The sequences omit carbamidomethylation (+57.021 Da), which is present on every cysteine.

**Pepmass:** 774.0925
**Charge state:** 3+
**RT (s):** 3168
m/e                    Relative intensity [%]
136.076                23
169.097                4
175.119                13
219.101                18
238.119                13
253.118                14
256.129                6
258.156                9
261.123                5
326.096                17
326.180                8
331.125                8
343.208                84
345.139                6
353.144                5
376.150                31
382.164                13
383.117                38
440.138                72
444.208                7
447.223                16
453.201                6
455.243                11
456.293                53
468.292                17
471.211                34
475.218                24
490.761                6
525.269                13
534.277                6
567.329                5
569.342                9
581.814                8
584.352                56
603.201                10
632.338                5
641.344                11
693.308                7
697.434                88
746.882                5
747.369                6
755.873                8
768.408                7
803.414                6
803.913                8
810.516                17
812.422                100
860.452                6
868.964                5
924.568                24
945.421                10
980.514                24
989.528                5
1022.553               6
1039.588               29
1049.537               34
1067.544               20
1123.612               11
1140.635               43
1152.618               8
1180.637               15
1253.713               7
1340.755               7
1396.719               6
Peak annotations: 175.119 = y1; 343.208 = y3; 456.293 = y4; 584.352 = y5; 697.434 = y6; 810.516 = y7; 924.568 = y8; 1039.588 = y9; 1140.635 = y10; 1253.713 = y11; 1340.755 = y12; 258.156 = b2; 468.292 = b4; 569.342 = b5; 812.422 = b7; 455.243 = b8^2+; 980.514 = b9; 490.761 = b9^2+; 1067.544 = b10; 534.277 = b10^2+; 1180.637 = b11; 641.344 = b12^2+; 1396.719 = b13; 755.873 = b14^2+; 868.964 = b16^2+; 989.528 = b18^2+; 326.180 = y3-NH3; 567.329 = y5-NH3; 1022.553 = y9-NH3; 1123.612 = y10-NH3; 1049.537 = b10-H2O; 525.269 = b10-H2O^2+; 581.814 = b11-H2O^2+; 632.338 = b12-H2O^2+; 747.369 = b14-NH3^2+; 803.414 = b15-H2O^2+; 803.913 = b15-NH3^2+; 860.452 = b16-NH3^2+; 768.408 = precursor-NH3^3+; 169.097 = internal PA; 238.119 = internal PAS-H2O; 256.129 = internal PAS; 331.125 = internal TDN; 345.139 = internal TQD; 444.208 = internal ITDN
Proposed peptides:
- RTPLTQDPASITDNLLQLPAR, confident, 99%
Mods: none; Molecular formula: C100H170N30O33; Theoretical neutral mass: 2319.2547 Da; Precursor mass error: +0.4 ppm; Explained intensity: 70%; Backbone bonds with an ion: 16 of 20; Protein: Splicing factor ESS-2 homolog (ESS2, Q96DF8)

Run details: Organism(s): Homo sapiens. Fragmentation was carried out by HCD.